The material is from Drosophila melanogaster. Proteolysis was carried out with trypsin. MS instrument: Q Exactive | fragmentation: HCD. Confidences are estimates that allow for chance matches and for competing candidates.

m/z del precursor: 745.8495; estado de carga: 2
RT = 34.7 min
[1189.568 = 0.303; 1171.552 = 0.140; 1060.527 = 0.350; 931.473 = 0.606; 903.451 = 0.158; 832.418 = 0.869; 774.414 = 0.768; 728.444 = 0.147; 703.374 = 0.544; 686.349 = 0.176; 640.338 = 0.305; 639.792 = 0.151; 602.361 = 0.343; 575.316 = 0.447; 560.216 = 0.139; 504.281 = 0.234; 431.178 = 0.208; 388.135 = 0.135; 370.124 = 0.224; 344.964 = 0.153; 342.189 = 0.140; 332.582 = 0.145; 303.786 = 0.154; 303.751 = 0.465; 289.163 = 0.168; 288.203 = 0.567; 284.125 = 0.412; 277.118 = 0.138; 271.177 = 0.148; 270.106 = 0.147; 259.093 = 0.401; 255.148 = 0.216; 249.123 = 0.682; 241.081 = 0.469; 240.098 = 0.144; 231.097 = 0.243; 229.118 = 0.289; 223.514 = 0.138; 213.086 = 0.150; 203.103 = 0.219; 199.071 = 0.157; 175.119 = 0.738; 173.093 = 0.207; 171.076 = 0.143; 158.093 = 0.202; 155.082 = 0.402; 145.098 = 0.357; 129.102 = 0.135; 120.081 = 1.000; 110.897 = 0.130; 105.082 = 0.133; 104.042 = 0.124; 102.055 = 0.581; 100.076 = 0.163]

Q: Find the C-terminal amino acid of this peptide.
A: R, arginine.

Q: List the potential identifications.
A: ATEEEVEQASELR (prob. 0.99)

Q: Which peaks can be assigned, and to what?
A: [(102.055, "immonium E"), (145.098, "a2"), (155.082, "b2-18"), (158.093, "y1-17"), (173.093, "b2"), (175.119, "y1"), (203.103, "TE-28 internal"), (213.086, "TE-18 internal"), (229.118, "EV internal"), (231.097, "TE internal"), (241.081, "EE-18 internal"), (259.093, "EE internal"), (271.177, "y2-17"), (284.125, "b3-18"), (288.203, "y2"), (370.124, "EEE-18 internal"), (388.135, "EEE internal"), (431.178, "b4"), (504.281, "y4"), (560.216, "b5"), (575.316, "y5"), (686.349, "y6-17"), (703.374, "y6"), (832.418, "y7"), (931.473, "y8"), (1060.527, "y9"), (1171.552, "y10-18"), (1189.568, "y10")]

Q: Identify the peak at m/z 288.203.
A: The peak at m/z 288.203 is assigned to y2, which represents the last 2 residues (LR), charge 1+.

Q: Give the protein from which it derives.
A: Hsc70-interacting protein 2 (HIP-R, Q86DS1), residues 118 to 130.

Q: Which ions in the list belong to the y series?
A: y1, y2, y4, y5, y6, y7, y8, y9 and y10.

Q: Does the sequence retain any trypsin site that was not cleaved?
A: No missed sites.